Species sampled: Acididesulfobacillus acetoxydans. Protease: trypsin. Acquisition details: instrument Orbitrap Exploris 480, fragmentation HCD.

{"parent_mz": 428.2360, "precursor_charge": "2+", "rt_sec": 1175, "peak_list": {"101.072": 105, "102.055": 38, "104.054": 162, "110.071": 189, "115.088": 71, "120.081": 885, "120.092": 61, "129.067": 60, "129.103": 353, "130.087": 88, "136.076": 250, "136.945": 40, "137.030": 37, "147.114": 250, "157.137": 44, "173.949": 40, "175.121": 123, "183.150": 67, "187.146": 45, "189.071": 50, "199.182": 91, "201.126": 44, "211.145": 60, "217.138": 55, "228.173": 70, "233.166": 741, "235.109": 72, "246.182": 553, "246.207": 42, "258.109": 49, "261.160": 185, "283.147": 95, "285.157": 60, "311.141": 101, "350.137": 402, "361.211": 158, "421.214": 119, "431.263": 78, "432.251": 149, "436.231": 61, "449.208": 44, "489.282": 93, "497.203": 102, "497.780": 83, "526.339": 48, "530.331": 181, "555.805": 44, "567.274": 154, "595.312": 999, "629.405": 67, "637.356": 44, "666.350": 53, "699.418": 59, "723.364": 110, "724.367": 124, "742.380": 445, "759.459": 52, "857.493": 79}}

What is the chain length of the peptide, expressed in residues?
It has 7 residues.

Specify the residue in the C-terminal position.
Lysine, K.

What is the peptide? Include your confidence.
LFYADVK
P(correct): 99%

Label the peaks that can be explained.
120.081 (imm(F)), 129.103 (y1-H2O), 130.087 (y1-NH3), 136.076 (imm(Y)), 147.114 (y1), 228.173 (y2-H2O), 233.166 (a2), 235.109 (int YA), 246.182 (y2), 261.160 (b2), 283.147 (int FY-CO), 311.141 (int FY), 350.137 (int YAD), 361.211 (y3), 432.251 (y4), 449.208 (int YADV), 497.203 (int FYAD), 595.312 (y5), 724.367 (y6-H2O), 742.380 (y6)
Probably mixed in: KGVLQQVVGQVK, charge 3, m/z 428.27; its peaks: 431.263 (y4), 526.339 (b5), 530.331 (y5), 629.405 (y6)